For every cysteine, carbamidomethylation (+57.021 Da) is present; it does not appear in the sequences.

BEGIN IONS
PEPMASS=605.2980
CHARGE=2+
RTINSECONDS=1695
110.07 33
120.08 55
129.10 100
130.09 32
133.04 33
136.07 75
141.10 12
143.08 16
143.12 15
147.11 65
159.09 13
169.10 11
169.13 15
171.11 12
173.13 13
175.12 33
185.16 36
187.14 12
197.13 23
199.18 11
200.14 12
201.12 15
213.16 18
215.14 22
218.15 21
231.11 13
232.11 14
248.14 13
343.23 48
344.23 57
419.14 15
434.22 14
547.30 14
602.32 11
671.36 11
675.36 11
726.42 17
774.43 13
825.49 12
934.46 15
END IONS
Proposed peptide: QFCVQLSEAK
Confidence: 99%
Other possibilities: nothing close
Precursor mass error: -3.7 ppm; Intensity explained: 44%; Bonds covered: 7 of 9; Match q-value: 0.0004; Observed mass: 1208.581 Da; Order not fixed by the main ion series: Q1-F2, S7-E8
Labelled peaks: 120.08 [immonium F]; 129.10 [y1-H2O]; 130.09 [y1-NH3]; 133.04 [immonium C(cam)]; 147.11 [y1]; 200.14 [y2-H2O]; 201.12 [y2-NH3]; 218.15 [y2]; 248.14 [a2]; 419.14 [b3-NH3]; 434.22 [y4]; 547.30 [y5]; 675.36 [y6]; 774.43 [y7]; 934.46 [y8]

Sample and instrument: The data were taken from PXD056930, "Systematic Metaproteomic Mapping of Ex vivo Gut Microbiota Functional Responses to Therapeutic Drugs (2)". Conditions of this sample: organism: human gut metagenome; material: feces (ex vivo cultured gut microbiota). Enzymatic digestion was performed using trypsin. The fragmentation method was HCD, and the measurements were made on Orbitrap Exploris 480.